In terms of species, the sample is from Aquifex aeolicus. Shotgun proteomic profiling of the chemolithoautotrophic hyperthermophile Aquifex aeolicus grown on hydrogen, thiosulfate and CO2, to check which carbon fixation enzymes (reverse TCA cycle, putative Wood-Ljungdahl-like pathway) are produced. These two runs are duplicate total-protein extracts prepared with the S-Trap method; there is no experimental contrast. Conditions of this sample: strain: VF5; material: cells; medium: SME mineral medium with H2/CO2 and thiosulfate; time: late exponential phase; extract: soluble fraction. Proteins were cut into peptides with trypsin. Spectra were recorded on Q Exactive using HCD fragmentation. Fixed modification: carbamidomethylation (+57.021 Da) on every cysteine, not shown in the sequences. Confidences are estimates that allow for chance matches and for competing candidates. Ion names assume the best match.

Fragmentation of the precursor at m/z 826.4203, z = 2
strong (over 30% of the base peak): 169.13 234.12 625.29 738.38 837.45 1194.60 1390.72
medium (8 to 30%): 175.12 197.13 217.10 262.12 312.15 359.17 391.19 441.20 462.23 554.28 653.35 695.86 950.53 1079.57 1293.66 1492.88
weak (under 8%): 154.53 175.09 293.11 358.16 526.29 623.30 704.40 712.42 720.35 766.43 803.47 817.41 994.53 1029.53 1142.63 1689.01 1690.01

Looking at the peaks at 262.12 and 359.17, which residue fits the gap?
Gap 97.05: proline (P), residue mass 97.05.

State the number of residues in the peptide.
Its length is 14 residues.

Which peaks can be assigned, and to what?
y1 175.12
y3 391.19
y4 462.23
y5 625.29
y6 738.38
y7 837.45
y8 950.53
y9 1079.57
y10 1194.60
y11 1293.66
y12 1390.72
y12^2+ 695.86
b2 262.12
b3 359.17
a2 234.12
prec-H2O^2+ 817.41
PV-CO internal 169.13
PV internal 197.13
PVD internal 312.15
DEL internal 358.16
PVDE internal 441.20
PVDEL internal 554.28
PVDELV internal 653.35

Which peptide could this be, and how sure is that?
{"NFPVDELVLYASER": "99%"}

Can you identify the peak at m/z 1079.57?
m/z 1079.57 represents y9, namely the last 9 residues (ELVLYASER), charge 1+.

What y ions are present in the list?
y1, y3, y4, y5, y6, y7, y8, y9, y10, y11 and y12.